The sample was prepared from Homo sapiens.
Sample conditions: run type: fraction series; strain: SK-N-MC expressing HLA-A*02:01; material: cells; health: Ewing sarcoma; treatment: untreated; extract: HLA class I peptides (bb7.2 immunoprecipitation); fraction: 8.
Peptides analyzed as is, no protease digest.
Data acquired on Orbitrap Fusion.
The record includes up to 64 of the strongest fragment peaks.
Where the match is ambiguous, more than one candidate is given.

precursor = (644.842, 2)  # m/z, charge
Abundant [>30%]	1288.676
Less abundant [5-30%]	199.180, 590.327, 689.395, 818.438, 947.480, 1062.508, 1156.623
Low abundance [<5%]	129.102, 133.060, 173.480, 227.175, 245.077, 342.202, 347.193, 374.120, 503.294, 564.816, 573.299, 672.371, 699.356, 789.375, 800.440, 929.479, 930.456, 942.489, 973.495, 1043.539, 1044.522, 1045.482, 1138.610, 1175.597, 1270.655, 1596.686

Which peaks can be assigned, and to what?
y1 +N at 133.06 | y3 +TL at 347.19 | y4 +R at 503.29 | y5 +S at 590.33 | y6 +V at 689.40 | y7 +E at 818.44 | y8 +E at 947.48 | y9 +D at 1062.51 | y10 +L at 1175.60 | b2 +LL at 227.18 | b3 +D at 342.20 | b6 +EEV at 699.36 | b8 +SR at 942.49 | b9 +T at 1043.54 | b10 +L at 1156.62 | y5-NH3 at 573.30 | y6-NH3 at 672.37 | y8-NH3 at 930.46 | y9-NH3 at 1045.48 | b10-H2O at 1138.61 | a2 at 199.18 | precursor at 1288.68 | int(DE) at 245.08 | int(DEE) at 374.12

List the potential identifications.
LLDEEVSRTLN
Probability: 99%

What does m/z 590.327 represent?
At m/z 590.327 the ion is y5, which denotes the last 5 residues (SRTLN), charge 1+.